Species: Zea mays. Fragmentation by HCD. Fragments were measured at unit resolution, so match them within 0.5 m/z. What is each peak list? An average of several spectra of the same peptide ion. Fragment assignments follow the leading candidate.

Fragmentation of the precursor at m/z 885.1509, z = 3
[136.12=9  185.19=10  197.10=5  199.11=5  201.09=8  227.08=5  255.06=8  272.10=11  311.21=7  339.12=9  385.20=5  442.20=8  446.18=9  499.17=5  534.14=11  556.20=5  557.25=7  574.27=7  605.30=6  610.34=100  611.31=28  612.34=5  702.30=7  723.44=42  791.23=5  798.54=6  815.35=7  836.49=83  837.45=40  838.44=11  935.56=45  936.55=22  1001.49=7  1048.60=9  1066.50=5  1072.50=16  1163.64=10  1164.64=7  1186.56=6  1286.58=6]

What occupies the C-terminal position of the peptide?
Arginine, written R.

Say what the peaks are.
272.10 → y2
385.20 → y3
442.20 → y4
610.34 → y6
723.44 → y7
836.49 → y8
935.56 → y9
1048.60 → y10
1163.64 → y11
446.18 → b5
574.27 → b6
702.30 → b7
815.35 → b8
1001.49 → b10
1072.50 → b11
1286.58 → b13
255.06 → y2-NH3
556.20 → b6-H2O
557.25 → b6-NH3
611.31 → y6 M+1
837.45 → y8 M+1
936.55 → y9 M+1
1164.64 → y11 M+1

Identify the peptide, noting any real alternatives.
#1 GFLGAQQLDAALTGM(+15.99)DLVIIPAGLPR [high]

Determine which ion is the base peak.
The identity of the m/z 610.34 peak is y6: the last 6 residues (PAGLPR), charge 1+.